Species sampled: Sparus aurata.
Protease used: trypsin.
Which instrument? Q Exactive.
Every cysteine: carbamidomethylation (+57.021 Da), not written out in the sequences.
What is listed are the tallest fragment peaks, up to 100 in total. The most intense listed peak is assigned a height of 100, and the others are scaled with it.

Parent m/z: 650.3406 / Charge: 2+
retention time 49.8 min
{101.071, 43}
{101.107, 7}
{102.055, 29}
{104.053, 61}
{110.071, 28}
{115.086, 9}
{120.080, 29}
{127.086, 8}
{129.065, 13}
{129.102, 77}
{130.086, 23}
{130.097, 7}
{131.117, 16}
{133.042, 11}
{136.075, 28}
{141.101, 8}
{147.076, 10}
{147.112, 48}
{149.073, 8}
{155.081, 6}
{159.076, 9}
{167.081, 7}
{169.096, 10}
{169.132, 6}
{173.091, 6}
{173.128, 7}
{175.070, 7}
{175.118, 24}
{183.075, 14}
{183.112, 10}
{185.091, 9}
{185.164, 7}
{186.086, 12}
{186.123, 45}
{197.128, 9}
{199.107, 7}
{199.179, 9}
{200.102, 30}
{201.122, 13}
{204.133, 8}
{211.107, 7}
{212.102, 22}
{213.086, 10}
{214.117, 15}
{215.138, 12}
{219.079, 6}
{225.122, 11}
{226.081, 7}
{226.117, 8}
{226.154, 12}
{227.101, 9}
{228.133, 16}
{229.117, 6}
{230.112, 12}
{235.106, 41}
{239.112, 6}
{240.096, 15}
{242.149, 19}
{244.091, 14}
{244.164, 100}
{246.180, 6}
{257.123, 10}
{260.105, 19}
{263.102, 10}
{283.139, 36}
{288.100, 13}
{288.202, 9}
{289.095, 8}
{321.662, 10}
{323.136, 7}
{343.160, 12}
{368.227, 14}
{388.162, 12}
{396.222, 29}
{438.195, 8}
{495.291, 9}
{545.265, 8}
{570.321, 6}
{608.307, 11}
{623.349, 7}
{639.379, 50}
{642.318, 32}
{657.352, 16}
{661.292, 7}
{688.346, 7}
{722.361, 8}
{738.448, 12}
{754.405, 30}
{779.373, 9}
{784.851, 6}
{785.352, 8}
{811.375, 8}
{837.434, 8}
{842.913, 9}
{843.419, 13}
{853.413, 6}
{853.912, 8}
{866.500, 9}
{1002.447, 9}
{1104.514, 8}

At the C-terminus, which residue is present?
K, that is, lysine.

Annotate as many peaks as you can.
y1+ (147.112), y2+ (244.164), y6+ (639.379), y7+ (738.448), y8+ (866.500), b2+ (175.070), b6+ (661.292), y1-H2O+ (129.102), y1-NH3+ (130.086), y2-H2O+ (226.154), b3-H2O+ (288.100), a2+ (147.076), int. PNA (283.139), int. MQQ (388.162), int. PNAI (396.222), immonium Q (101.071), immonium K (101.107), immonium M (104.053)

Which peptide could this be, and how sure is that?
#1 SSMQQVPNAIPK, probability 99%